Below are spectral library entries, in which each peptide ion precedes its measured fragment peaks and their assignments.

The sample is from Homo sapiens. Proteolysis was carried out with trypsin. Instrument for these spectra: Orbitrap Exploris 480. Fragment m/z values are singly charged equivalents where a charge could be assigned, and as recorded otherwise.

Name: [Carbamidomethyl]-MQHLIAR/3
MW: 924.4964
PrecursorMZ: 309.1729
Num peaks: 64
101.071 1 Q immonium
104.053 4 M immonium
110.072 9 H immonium
113.071 35
116.053 2
120.081 4
127.087 2
129.103 3
136.076 3
158.093 2 y1-NH3
161.075 12 a1
175.120 11 y1
183.114 2
186.124 3
199.181 3
206.096 1
213.600 1
216.639 1
220.120 2
221.104 4
227.598 2 b3²⁺
229.130 3 y2-NH3
236.667 4 y4²⁺
244.166 1
246.157 39 y2
248.115 3
249.099 10
266.125 2
288.498 2
294.121 2
312.181 1
317.129 2 b2
318.121 6
335.147 4
359.242 26 y3
360.218 20
362.183 5
387.718 2
409.166 2
431.205 3
437.163 2 b3-NH3
448.231 5
454.188 5 b3
472.326 23 y4
498.256 2
516.294 9
533.320 5
567.274 2 b4
609.386 16 y5
613.289 5
710.346 6
720.421 36 y6-NH3
732.420 3
737.445 4 y6
749.448 9
789.439 100
806.466 25
815.456 2
832.481 4
851.459 2
877.503 3
880.485 5
890.475 3
925.503 5 precursor
Assignment confidence: 85%
Competing matches: M[Carbamidomethyl]QHLIAR (prob. 5%)

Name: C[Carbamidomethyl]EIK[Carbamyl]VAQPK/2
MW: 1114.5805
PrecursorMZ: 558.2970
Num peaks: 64
120.082 17
127.087 12
129.103 44 y1-H2O
130.087 10 y1-NH3
133.044 16 a1
136.076 28
141.103 11
143.082 6
147.114 25 y1
158.093 6
175.120 13
186.089 5
191.119 6
199.074 10
215.140 6
226.120 6
226.156 9 y2-H2O
238.120 6
244.167 51 y2
248.162 14
262.087 28 a2
278.152 9
283.145 6
290.082 57 b2
299.171 12 internal-VAQ
354.214 5 y3-H2O
355.203 6 y3-NH3
375.172 5 a3
403.166 17 b3
443.264 20 y4
501.773 5
512.748 6
527.797 7
528.289 8
542.337 31 y5
638.313 7
656.309 6 b5-NH3
670.435 11
696.408 18 y6-NH3
703.346 8
713.441 14 y6
716.315 12
727.417 10
727.908 5
783.362 17
783.514 10
794.387 6
809.494 13 y7-NH3
815.371 15
816.422 11
823.403 9
826.526 22 y7
829.415 9
880.435 29
897.374 12
962.481 7
1056.545 9
1069.510 100
1072.590 78
1079.559 14
1098.572 24
1106.539 6
1116.045 11
1559.747 7
Assignment confidence: 90%

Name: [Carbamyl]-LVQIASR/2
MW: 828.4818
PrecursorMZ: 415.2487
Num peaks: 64
87.044 2
87.100 1
89.060 47
101.060 6
101.072 8 Q immonium
104.054 2
110.072 2
117.103 2
119.086 2
120.082 4
123.093 1
129.103 43 a1
130.065 1
131.071 2
133.087 56
143.119 3
145.086 1
147.102 1
157.098 51 b1
159.093 2
170.061 5
175.119 6 y1
177.113 18
178.054 2
185.166 21
197.129 3
201.125 2
203.021 1
211.108 1
211.146 3
213.161 10
214.159 2
221.140 3
225.125 2
228.135 10 internal-VQ
228.171 2 a2
229.156 10
239.146 2
242.151 1 internal-QI
245.127 2 y2-NH3
256.169 13 b2
256.203 2
262.152 8 y2
273.193 2
284.143 2
296.160 1
316.164 2 y3-NH3
333.190 31 y3
337.206 3 y6²⁺
341.220 7 internal-VQI
342.186 2
367.200 2 b3-NH3
370.179 4
384.226 3 b3
398.210 7
399.262 3
446.275 47 y4
473.310 1
497.308 2 b4
556.322 24 y5-H2O
557.309 16 y5-NH3
574.334 100 y5
656.380 1 y6-NH3
673.403 48 y6
Assignment confidence: 85%